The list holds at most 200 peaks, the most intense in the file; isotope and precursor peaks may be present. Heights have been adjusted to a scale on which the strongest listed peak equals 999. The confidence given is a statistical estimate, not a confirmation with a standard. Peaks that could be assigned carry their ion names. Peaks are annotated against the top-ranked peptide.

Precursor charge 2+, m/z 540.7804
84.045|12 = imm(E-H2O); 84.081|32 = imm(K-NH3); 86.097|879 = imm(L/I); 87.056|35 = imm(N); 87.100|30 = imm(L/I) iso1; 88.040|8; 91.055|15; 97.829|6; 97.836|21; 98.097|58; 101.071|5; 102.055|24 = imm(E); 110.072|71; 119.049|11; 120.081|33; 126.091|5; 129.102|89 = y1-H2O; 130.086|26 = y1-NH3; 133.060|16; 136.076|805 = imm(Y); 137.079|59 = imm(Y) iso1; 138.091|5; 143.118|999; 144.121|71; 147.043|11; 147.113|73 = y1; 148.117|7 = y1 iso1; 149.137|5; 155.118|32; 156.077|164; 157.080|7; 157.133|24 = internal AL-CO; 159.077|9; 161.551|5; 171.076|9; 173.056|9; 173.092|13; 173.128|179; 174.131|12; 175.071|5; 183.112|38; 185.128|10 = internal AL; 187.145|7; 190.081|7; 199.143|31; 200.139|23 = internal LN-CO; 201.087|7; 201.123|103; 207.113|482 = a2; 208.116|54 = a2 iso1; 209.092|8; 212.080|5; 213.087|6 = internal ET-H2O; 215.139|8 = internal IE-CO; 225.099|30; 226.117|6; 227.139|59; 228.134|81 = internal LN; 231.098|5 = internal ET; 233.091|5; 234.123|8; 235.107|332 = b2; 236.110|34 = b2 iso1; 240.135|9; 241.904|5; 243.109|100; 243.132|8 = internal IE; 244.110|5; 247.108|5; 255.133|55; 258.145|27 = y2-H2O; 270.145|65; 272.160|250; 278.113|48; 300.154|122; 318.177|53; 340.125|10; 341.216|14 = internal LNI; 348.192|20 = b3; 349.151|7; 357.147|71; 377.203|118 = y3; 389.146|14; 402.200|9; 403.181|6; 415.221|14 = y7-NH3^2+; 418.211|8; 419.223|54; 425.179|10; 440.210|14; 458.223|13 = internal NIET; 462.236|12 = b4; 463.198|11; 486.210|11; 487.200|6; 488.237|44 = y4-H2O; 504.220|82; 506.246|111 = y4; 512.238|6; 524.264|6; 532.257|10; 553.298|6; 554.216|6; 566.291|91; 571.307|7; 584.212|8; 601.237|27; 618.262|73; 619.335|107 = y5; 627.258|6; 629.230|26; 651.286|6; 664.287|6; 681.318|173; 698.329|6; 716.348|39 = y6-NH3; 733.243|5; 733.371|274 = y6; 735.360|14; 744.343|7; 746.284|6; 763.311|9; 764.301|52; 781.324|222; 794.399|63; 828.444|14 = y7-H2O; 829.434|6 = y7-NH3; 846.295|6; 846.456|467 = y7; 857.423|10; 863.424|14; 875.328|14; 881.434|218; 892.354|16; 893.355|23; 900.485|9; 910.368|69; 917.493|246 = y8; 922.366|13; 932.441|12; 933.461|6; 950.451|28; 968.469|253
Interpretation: YALNIETEK
Reliability: probable
Close rivals: none in contention
Monoisotopic mass: 1079.5499 Da | Precursor error: -3.4 ppm | Share of listed intensity explained: 50% | Bonds covered: 7 of 8 | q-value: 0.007 | Observed mass: 1079.546 Da | Residues whose order the peaks leave open: T7-E8

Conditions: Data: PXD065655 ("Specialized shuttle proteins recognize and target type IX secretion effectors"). The specimen is from Flavobacterium johnsoniae. Sample details: strain: CJ1827 (streptomycin-resistant derivative of ATCC 17061); material: cell lysate; medium: Casitone Yeast Extract (CYE); extract: anti-GFP co-immunoprecipitation after DSSO cross-linking. Protein digestion was performed with trypsin. Acquisition instrument: Q Exactive Plus. Multiply charged fragments may be listed at their singly charged m/z, since the data were charge-deconvoluted.